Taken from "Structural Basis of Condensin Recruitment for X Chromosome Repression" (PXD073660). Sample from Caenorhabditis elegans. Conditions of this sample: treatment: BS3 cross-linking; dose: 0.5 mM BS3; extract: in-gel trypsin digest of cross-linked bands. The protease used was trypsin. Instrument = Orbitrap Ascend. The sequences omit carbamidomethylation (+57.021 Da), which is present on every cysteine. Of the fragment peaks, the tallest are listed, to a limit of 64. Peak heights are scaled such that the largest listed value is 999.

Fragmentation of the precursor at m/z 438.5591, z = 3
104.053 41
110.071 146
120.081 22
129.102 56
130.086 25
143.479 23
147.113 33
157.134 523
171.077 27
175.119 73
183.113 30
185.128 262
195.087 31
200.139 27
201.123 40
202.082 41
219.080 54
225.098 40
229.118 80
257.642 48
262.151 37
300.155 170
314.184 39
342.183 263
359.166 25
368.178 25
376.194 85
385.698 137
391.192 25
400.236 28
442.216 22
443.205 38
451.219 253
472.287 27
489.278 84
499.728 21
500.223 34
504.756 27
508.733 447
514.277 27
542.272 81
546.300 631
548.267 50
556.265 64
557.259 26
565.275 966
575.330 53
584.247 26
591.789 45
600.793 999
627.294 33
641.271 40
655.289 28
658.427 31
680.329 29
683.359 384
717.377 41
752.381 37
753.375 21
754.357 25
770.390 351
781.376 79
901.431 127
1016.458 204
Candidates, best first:
1) IALDMSHGINSR, confident
Mods: none | Formula: C54H92N18O18S | Theoretical neutral mass: 1312.6558 Da | Error: -0.2 ppm | Bond coverage: 11 of 11 | Protein match: Condensin complex subunit 1 (dpy-28, Q9U2M1) | Taxon: Caenorhabditis elegans | Cleavage: one end was not made by the enzyme | Order taken from the database: none
Peak identities:
  175.119 y1
  262.151 y2
  376.194 y3
  489.278 y4
  546.300 y5
  683.359 y6
  342.183 y6^2
  770.390 y7
  385.698 y7^2
  901.431 y8
  451.219 y8^2
  1016.458 y9
  508.733 y9^2
  565.275 y10^2
  600.793 y11^2
  185.128 b2
  359.166 y3-NH3
  752.381 y7-H2O
  442.216 y8-H2O^2
  499.728 y9-H2O^2
  500.223 y9-NH3^2
  556.265 y10-H2O^2
  591.789 y11-H2O^2
  157.134 a2
  195.087 HG internal
  201.123 LD-CO internal
  202.082 NS internal
  219.080 MS internal
  225.098 SH internal
  229.118 LD internal
  300.155 ALD internal
  104.053 immonium M
  110.071 immonium H